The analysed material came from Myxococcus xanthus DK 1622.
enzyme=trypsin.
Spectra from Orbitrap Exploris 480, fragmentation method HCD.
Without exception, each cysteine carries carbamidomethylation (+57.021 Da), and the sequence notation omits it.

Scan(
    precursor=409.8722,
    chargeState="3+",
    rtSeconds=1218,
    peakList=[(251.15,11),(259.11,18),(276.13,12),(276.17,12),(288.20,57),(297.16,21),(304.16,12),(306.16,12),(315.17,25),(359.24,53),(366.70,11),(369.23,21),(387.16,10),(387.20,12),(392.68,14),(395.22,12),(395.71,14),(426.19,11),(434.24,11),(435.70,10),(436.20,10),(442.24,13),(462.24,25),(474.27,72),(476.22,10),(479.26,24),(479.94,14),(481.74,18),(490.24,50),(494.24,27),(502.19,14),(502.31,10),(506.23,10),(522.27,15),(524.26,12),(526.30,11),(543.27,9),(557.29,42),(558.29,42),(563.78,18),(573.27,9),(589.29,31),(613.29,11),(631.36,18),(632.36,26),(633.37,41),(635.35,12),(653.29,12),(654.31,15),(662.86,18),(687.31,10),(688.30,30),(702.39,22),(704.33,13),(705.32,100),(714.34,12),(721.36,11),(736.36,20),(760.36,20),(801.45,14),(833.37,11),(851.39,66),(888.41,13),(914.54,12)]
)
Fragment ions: 288.20 y2 +IR; 359.24 y3 +A; 474.27 y4 +D; 589.29 y5 +D; 736.36 y6 +F; 851.39 y7 +D; 426.19 y7 2+; 490.24 y8 2+ +K; 563.78 y9 2+ +F; 833.37 y7-H2O; 481.74 y8-NH3 2+
Top hit: TFKDFDDAIR (confidence 99%)
Intensity explained: 30%; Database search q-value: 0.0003; Organism: Myxococcus xanthus; Cleavage: one end was not made by the enzyme; Order not shown by the fragments: I9-R10